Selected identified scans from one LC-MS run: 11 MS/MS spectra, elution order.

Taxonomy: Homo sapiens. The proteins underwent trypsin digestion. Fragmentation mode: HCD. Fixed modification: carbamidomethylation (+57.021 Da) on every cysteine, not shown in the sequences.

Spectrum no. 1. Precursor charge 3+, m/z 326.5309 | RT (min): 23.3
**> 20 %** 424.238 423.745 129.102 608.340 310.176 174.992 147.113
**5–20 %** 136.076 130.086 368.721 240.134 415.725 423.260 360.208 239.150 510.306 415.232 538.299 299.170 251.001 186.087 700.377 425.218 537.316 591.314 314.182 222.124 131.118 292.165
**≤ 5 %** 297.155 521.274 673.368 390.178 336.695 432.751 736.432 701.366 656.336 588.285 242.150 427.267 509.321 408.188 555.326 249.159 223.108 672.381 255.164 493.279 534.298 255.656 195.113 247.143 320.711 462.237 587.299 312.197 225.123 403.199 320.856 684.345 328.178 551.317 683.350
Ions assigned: 147.113 [y1 +K], 310.176 [y2 +Y], 423.260 [y3 +I], 551.317 [y4 +Q], 608.340 [y5 +G], 736.432 [y6 +K], 368.721 [y6++], 432.751 [y7++ +Q], 242.150 [b2 +LQ], 427.267 [b4 +KG], 555.326 [b5 +Q], 129.102 [y1-H2O], 130.086 [y1-NH3], 292.165 [y2-H2O], 591.314 [y5-NH3], 360.208 [y6-NH3++], 424.238 [y7-NH3++], 225.123 [b2-NH3], 537.316 [b5-H2O], 538.299 [b5-NH3], 320.856 [p-NH3+++], 186.087 [GQ internal], 299.170 [GQI internal], 314.182 [QKG internal], 462.237 [GQIY internal], 136.076 [immonium Y]
Ranked matches:
#1 LQKGQIYK	99%
Mods: none; Cleavages seen: 7 of 7; Protein match: 5'-nucleotidase domain-containing protein 3 (NT5DC3, Q86UY8); Position in protein: 359-366; Taxon: Homo sapiens; Order not fixed by the main ion series: none

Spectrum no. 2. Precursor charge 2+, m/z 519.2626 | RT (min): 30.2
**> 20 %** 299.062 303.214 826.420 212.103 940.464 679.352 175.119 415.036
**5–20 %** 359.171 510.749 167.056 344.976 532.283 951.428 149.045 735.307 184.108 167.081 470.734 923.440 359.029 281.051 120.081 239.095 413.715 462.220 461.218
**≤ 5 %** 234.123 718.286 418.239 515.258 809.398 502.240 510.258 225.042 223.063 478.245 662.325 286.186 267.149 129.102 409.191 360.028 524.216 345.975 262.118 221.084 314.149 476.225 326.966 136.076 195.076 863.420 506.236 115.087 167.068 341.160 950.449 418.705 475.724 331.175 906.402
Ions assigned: 175.119 [y1 +R], 303.214 [y2 +K], 418.239 [y3 +D], 532.283 [y4 +N], 679.352 [y5 +F], 826.420 [y6 +F], 413.715 [y6++], 940.464 [y7 +N], 470.734 [y7++], 212.103 [b2 +PN], 359.171 [b3 +F], 506.236 [b4 +F], 735.307 [b6 +ND], 286.186 [y2-NH3], 515.258 [y4-NH3], 662.325 [y5-NH3], 809.398 [y6-NH3], 923.440 [y7-NH3], 462.220 [y7-NH3++], 195.076 [b2-NH3], 341.160 [b3-H2O], 718.286 [b6-NH3], 184.108 [a2], 331.175 [a3], 478.245 [a4], 510.258 [p-H2O++], 510.749 [p-NH3++], 234.123 [NF-CO internal], 262.118 [NF internal], 524.216 [FFND internal], 120.081 [immonium F]
Ranked matches:
#1 PNFFNDKR	99%
Mods: none; Cleavages seen: 7 of 7; Protein match: 5'-nucleotidase domain-containing protein 3 (NT5DC3, Q86UY8); Position in protein: 332-339; Taxon: Homo sapiens; Order not fixed by the main ion series: none

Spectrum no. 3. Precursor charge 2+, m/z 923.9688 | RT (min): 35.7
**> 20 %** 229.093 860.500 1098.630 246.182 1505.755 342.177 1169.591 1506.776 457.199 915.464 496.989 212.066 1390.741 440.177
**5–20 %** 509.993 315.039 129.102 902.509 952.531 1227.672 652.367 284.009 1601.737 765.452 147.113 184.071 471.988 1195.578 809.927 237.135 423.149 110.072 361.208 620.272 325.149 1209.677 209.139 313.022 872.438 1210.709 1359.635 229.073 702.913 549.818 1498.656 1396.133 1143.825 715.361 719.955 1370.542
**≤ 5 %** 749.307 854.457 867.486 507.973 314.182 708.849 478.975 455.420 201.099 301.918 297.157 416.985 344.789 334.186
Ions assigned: 147.113 [y1 +K], 246.182 [y2 +V], 361.208 [y3 +D], 652.367 [y5 +YK], 765.452 [y6 +L], 902.509 [y7 +H], 1098.630 [y9 +PV], 549.818 [y9++], 1227.672 [y10 +E], 1390.741 [y11 +Y], 1505.755 [y12 +D], 809.927 [y13++ +I], 229.093 [b2 +NN], 342.177 [b3 +I], 457.199 [b4 +D], 620.272 [b5 +Y], 749.307 [b6 +E], 1195.578 [b10], 129.102 [y1-H2O], 212.066 [b2-NH3], 325.149 [b3-NH3], 440.177 [b4-NH3], 201.099 [a2], 314.182 [a3], 915.464 [p-NH3++], 209.139 [VH-CO internal], 237.135 [VH internal], 334.186 [PVH internal], 110.072 [immonium H]
Ranked matches:
#1 NNIDYEPVHLYKDVK	99%
Mods: none; Cleavages seen: 11 of 14; Protein match: 5'-nucleotidase domain-containing protein 3 (NT5DC3, Q86UY8); Position in protein: 237-251; Taxon: Homo sapiens; Order not fixed by the main ion series: P7-V8, Y11-K12

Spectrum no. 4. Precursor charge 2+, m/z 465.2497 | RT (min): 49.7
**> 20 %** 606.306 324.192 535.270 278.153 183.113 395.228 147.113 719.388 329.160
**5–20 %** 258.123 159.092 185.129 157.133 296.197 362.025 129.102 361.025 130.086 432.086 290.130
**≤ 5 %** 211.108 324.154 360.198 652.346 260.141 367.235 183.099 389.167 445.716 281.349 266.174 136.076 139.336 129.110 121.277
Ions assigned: 147.113 [y1 +K], 278.153 [y2 +M], 535.270 [y4 +AW], 606.306 [y5 +A], 719.388 [y6 +L], 360.198 [y6++], 211.108 [b2 +[Gln->pyro-Glu]-QV], 324.192 [b3 +L], 395.228 [b4 +A], 652.346 [b6 +AW], 129.102 [y1-H2O], 130.086 [y1-NH3], 260.141 [y2-H2O], 183.113 [a2], 296.197 [a3], 367.235 [a4], 157.133 [LA-CO internal], 185.129 [LA internal], 258.123 [AW internal], 329.160 [AAW internal], 389.167 [AWM internal], 159.092 [immonium W]
Ranked matches:
#1 [Gln->pyro-Glu]-QVLAAWMK	99%
Mods: cyclisation to pyroglutamate on the N-terminus; Cleavages seen: 5 of 7; Protein match: 5'-nucleotidase domain-containing protein 2 (NT5DC2, Q9H857); Position in protein: 421-428; Taxon: Homo sapiens; Order not fixed by the main ion series: Q1-V2, A5-W6

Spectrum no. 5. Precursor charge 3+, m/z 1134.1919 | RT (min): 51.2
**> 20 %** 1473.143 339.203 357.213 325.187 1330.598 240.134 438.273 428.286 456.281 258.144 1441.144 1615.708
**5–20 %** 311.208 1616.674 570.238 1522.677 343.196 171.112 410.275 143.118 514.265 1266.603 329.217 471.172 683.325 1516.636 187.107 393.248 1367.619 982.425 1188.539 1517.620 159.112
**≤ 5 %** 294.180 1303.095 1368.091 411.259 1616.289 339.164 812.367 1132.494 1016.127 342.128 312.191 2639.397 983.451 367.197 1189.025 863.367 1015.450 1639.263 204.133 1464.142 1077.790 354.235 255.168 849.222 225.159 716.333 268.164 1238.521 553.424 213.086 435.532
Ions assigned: 204.133 [y2 +GK], 367.197 [y3 +Y], 514.265 [y4 +F], 863.367 [y7 +M[Oxidation]SD], 1330.598 [y11], 1473.143 [y25++], 1522.677 [y26++ +V], 171.112 [b2 +GL], 258.144 [b3 +S], 357.213 [b4 +V], 456.281 [b5 +V], 187.107 [y2-NH3], 1266.603 [y11-CH4SO], 1441.144 [y25-CH4SO++], 1464.142 [y25-H2O++], 240.134 [b3-H2O], 339.203 [b4-H2O], 438.273 [b5-H2O], 143.118 [a2], 329.217 [a4], 428.286 [a5], 213.086 [PD internal], 342.128 [PDE internal], 471.172 [PDEE internal], 570.238 [PDEEV internal], 683.325 [PDEEVI internal]
Ranked matches:
#1 GLSVVPDEEVIEMYEGSHVPLEQM[Oxidation]SDFYGK	90%
Mods: oxidation on M24; Cleavages seen: 9 of 29; Protein match: 5'-nucleotidase domain-containing protein 3 (NT5DC3, Q86UY8); Position in protein: 176-205; Taxon: Homo sapiens; Order not fixed by the main ion series: G1-L2, P6-V19, P20-Q23, M24-D26, G29-K30

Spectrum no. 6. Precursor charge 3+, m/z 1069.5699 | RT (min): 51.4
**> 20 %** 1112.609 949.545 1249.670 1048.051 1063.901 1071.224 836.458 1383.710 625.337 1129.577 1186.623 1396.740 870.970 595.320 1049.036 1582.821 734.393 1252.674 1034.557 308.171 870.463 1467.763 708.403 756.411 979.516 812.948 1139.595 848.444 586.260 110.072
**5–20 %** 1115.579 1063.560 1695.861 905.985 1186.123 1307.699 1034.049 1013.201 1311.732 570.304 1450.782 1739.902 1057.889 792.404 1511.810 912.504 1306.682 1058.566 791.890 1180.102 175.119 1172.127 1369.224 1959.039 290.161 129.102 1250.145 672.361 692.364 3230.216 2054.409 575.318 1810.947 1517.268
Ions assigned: 175.119 [y1 +R], 595.320 [y5], 708.403 [y6 +L], 836.458 [y7 +Q], 949.545 [y8 +I], 1112.609 [y9 +Y], 1249.670 [y10 +H], 625.337 [y10++], 1396.740 [y11 +F], 1467.763 [y12 +A], 734.393 [y12++], 1582.821 [y13 +D], 791.890 [y13++], 1695.861 [y14 +I], 848.444 [y14++], 912.504 [y15++ +K], 1034.557 [y17++ +LM], 308.171 [b3 +GLH], 586.260 [b5 +YD], 1139.595 [b10], 570.304 [b10++], 1252.674 [b11 +L], 1383.710 [b12 +M], 692.364 [b12++], 1511.810 [b13 +K], 756.411 [b13++], 812.948 [b14++ +I], 1739.902 [b15 +D], 870.463 [b15++], 1810.947 [b16 +A], 905.985 [b16++], 979.516 [b17++ +F], 1048.051 [b18++ +H], 1129.577 [b19++ +Y], 1186.123 [b20++ +I], 1250.145 [b21++ +Q], 1306.682 [b22++ +L], 290.161 [b3-H2O], 1063.560 [p-H2O+++], 1063.901 [p-NH3+++], 110.072 [immonium H], 870.970 [b15++ iso1], 1186.623 [b20++ iso1]
Ranked matches:
#1 GLHYDVQRAVLMKIDAFHYIQLGTVYR	99%
Mods: none; Cleavages seen: 16 of 26; Protein match: 5'-nucleotidase domain-containing protein 3 (NT5DC3, Q86UY8); Position in protein: 149-175; Taxon: Homo sapiens; Order not fixed by the main ion series: G1-H3, Y4-D5, V6-V10, G23-Y26

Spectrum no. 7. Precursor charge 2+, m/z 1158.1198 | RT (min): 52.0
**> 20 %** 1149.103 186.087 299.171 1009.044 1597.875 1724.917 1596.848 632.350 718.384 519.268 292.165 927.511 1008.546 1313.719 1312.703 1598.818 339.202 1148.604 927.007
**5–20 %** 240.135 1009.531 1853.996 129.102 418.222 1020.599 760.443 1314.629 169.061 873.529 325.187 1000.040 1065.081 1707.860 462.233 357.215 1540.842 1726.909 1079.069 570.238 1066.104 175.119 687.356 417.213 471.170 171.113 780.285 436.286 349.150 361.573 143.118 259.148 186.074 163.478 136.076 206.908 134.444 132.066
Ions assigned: 175.119 [y1 +R], 418.222 [y3 +GW], 519.268 [y4 +T], 632.350 [y5 +L], 760.443 [y6 +K], 873.529 [y7 +L], 1020.599 [y8 +F], 1312.703 [y10 +YE], 1596.848 [y13 +GNL], 1724.917 [y14 +Q], 927.007 [y15++ +K], 1008.546 [y16++ +Y], 1065.081 [y17++ +I], 186.087 [b2 +GQ], 299.171 [b3 +I], 462.233 [b4 +Y], 718.384 [b6 +KQ], 169.061 [b2-NH3], 1148.604 [p-H2O++], 1149.103 [p-NH3++], 292.165 [YK internal], 136.076 [immonium Y], 927.511 [y15++ iso1], 1009.044 [y16++ iso1]
Ranked matches:
#1 GQIYKQGNLYEFLKLTGWR with an M+1 precursor	90%
Mods: none; Cleavages seen: 13 of 18; Protein match: 5'-nucleotidase domain-containing protein 3 (NT5DC3, Q86UY8); Position in protein: 362-380; Taxon: Homo sapiens; Order not fixed by the main ion series: G1-Q2, G7-L9, Y10-E11, G17-W18

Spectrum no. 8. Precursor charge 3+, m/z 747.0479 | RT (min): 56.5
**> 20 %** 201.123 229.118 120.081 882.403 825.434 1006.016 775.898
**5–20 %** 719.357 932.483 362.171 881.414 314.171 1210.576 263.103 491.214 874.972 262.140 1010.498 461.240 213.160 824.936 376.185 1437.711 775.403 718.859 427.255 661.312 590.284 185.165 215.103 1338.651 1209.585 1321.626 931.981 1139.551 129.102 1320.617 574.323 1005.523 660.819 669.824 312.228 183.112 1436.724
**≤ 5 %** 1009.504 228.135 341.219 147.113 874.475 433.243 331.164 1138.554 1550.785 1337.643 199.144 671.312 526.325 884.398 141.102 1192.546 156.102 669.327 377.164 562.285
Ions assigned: 147.113 [y1 +K], 262.140 [y2 +D], 377.164 [y3 +N[Deamidated]], 671.312 [y5 +FF], 882.403 [y7 +PN], 1010.498 [y8 +K], 1139.551 [y9 +E], 1210.576 [y10 +A], 1338.651 [y11 +Q], 669.824 [y11++], 1437.711 [y12 +V], 719.357 [y12++], 1550.785 [y13 +I], 775.898 [y13++], 825.434 [y14++ +V], 874.972 [y15++ +V], 932.483 [y16++ +D], 1006.016 [y17++ +F], 229.118 [b2 +DL], 376.185 [b3 +F], 491.214 [b4 +D], 590.284 [b5 +V], 931.981 [b16++], 129.102 [y1-H2O], 1192.546 [y10-H2O], 1320.617 [y11-H2O], 1321.626 [y11-NH3], 660.819 [y11-H2O++], 661.312 [y11-NH3++], 201.123 [a2], 185.165 [VI-CO internal], 199.144 [VV internal], 213.160 [VI internal], 215.103 [DV internal], 228.135 [VQ internal], 263.103 [FD internal], 312.228 [VVI internal], 314.171 [DVV internal], 341.219 [IVQ internal], 362.171 [FDV internal], 427.255 [DVVI internal], 461.240 [FDVV internal], 120.081 [immonium F]
Ranked matches:
#1 DLFDVVIVQAEKPNFFN[Deamidated]DK	90%
#2 DLFDVVIVQAEKPN[Deamidated]FFNDK	10%
Mods: deamidation on N17; Cleavages seen: 15 of 18; Protein match: 5'-nucleotidase domain-containing protein 3 (NT5DC3, Q86UY8); Position in protein: 320-338; Taxon: Homo sapiens; Order not fixed by the main ion series: D1-L2, P13-N14

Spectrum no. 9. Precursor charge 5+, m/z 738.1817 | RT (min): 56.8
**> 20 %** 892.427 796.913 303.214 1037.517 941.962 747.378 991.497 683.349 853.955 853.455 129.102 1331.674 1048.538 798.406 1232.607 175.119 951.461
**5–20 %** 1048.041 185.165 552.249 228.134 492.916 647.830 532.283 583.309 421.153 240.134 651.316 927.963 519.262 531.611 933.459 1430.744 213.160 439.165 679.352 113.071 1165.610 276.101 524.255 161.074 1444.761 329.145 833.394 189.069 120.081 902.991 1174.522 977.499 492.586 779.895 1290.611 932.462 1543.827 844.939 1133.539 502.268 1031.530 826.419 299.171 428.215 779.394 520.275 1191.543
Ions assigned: 175.119 [y1 +R], 303.214 [y2 +K], 532.283 [y4 +ND], 679.352 [y5 +F], 826.419 [y6 +F], 1037.517 [y8 +PN], 519.262 [y8++], 1165.610 [y9 +K], 583.309 [y9++], 647.830 [y10++ +E], 683.349 [y11++ +A], 747.378 [y12++ +Q], 796.913 [y13++ +V], 531.611 [y13+++], 853.455 [y14++ +I], 902.991 [y15++ +V], 189.069 [b2 +GM], 276.101 [b3 +S], 439.165 [b4 +Y], 552.249 [b5 +I], 651.316 [b6 +V], 951.461 [b9 +GKD], 892.427 [b15++], 941.962 [b16++ +V], 991.497 [b17++ +V], 1048.041 [b18++ +I], 844.939 [y14-NH3++], 421.153 [b4-H2O], 161.074 [a2], 524.255 [a5], 185.165 [IV-CO internal], 213.160 [IV internal], 228.134 [VQ internal], 299.171 [VQA internal], 329.145 [QAE internal], 428.215 [VQAE internal], 120.081 [immonium F], 853.955 [y14++ iso1], 1048.538 [b18++ iso1]
Ranked matches:
#1 GMSYIVGKDWRDLFDVVIVQAEKPNFFNDKR	99%
Mods: none; Cleavages seen: 20 of 30; Protein match: 5'-nucleotidase domain-containing protein 3 (NT5DC3, Q86UY8); Position in protein: 309-339; Taxon: Homo sapiens; Order not fixed by the main ion series: G1-M2, G7-D9, W10-D15, P24-N25, N28-D29

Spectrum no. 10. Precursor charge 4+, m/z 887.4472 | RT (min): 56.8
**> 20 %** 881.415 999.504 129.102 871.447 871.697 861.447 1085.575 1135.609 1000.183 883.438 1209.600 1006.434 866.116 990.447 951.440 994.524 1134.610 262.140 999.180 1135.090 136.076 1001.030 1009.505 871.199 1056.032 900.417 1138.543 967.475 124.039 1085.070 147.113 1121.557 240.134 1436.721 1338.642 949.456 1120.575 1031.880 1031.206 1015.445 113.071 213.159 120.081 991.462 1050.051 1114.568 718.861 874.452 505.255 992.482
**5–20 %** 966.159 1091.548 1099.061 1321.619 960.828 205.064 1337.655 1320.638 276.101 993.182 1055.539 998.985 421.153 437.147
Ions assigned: 147.113 [y1 +K], 262.140 [y2 +D], 881.415 [y7], 1009.505 [y8 +K], 505.255 [y8++], 1138.543 [y9 +E], 1209.600 [y10 +A], 1337.655 [y11 +Q], 1436.721 [y12 +V], 718.861 [y12++], 960.828 [y24+++], 205.064 [b2 +GM[Oxidation]], 967.475 [b9], 900.417 [b15++], 999.504 [b17++ +VV], 1056.032 [b18++ +I], 129.102 [y1-H2O], 992.482 [y8-NH3], 1320.638 [y11-NH3], 437.147 [b4-H2O], 949.456 [b9-H2O], 871.447 [p-CH4SO++++], 120.081 [immonium F], 136.076 [immonium Y], 871.697 [p-CH4SO++++ iso1]
Ranked matches:
#1 GM[Oxidation]SYIVGKDWRDLFDVVIVQAEKPNFFNDK	90%
Mods: oxidation on M2; Cleavages seen: 13 of 29; Protein match: 5'-nucleotidase domain-containing protein 3 (NT5DC3, Q86UY8); Position in protein: 309-338; Taxon: Homo sapiens; Order not fixed by the main ion series: G1-M2, S3-V6, G7-D9, W10-D15, P24-N28

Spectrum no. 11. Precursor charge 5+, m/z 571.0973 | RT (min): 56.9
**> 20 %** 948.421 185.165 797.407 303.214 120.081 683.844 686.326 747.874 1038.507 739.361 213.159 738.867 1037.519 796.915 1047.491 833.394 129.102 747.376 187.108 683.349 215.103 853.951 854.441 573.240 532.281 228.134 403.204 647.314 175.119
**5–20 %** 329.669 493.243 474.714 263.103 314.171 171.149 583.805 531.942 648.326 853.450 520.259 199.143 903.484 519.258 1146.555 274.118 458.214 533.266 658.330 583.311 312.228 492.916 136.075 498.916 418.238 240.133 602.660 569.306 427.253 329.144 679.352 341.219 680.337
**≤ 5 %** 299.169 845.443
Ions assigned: 175.119 [y1 +R], 303.214 [y2 +K], 418.238 [y3 +D], 532.281 [y4 +N], 679.352 [y5 +F], 1037.519 [y8 +PNF], 519.258 [y8++], 583.311 [y9++ +K], 683.349 [y11++ +AE], 747.376 [y12++ +Q], 796.915 [y13++ +V], 853.450 [y14++ +I], 569.306 [y14+++], 458.214 [b3 +DWR], 573.240 [b4 +D], 686.326 [b5 +L], 833.394 [b6 +F], 948.421 [b7 +D], 474.714 [b7++], 1047.491 [b8 +V], 1146.555 [b9 +V], 738.867 [y12-NH3++], 274.118 [a2], 658.330 [a5], 171.149 [VV-CO internal], 185.165 [VI-CO internal], 187.108 [DV-CO internal], 199.143 [VV internal], 213.159 [VI internal], 215.103 [DV internal], 228.134 [VQ internal], 263.103 [FD internal], 299.169 [VQA internal], 312.228 [VVI internal], 314.171 [DVV internal], 329.144 [QAE internal], 341.219 [IVQ internal], 427.253 [DVVI internal], 120.081 [immonium F], 747.874 [y12++ iso1]
Ranked matches:
#1 DWRDLFDVVIVQAEKPNFFNDKR	99%
Mods: none; Cleavages seen: 17 of 22; Protein match: 5'-nucleotidase domain-containing protein 3 (NT5DC3, Q86UY8); Position in protein: 317-339; Taxon: Homo sapiens; Order not fixed by the main ion series: D1-R3, A13-E14, P16-F18